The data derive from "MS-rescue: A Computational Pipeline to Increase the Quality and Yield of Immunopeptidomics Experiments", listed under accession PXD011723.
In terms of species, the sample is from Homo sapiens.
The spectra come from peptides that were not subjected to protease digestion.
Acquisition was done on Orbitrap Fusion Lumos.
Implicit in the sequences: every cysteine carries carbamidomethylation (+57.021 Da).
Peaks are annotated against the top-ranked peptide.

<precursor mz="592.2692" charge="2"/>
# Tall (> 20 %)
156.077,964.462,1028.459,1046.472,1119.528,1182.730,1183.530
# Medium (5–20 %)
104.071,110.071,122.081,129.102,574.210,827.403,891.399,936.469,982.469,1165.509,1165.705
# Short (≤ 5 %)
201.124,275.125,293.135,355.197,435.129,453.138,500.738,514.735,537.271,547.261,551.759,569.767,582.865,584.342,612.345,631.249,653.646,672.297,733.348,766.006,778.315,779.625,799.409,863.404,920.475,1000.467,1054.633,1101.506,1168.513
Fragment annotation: 110.07 [imm. H]; 156.08 [y1]; 275.13 [y2-H2O]; 293.14 [y2]; 355.20 [y5²⁺]; 514.74 [b8²⁺]; 631.25 [b5]; 778.32 [b6]; 827.40 [b7-CH4SO]; 863.40 [a7]; 891.40 [b7]; 964.46 [b8-CH4SO]; 1000.47 [a8]; 1028.46 [b8]; 1183.53 [p]
Peptide: [Gln->pyro-Glu]-QM[Oxidation]SERFLHH (firm)
Mods: cyclisation to pyroglutamate on the N-terminus and oxidation on M2
Elemental formula: C51H74N16O15S
Calculated mass: 1182.5240 Da
Precursor mass error: -0.2 ppm
Intensity explained: 46%
Backbone bonds with an ion: 5 of 8
Protein's organism: Homo sapiens
Observed mass: 1182.524 Da
Order not fixed by the main ion series: Q1-E4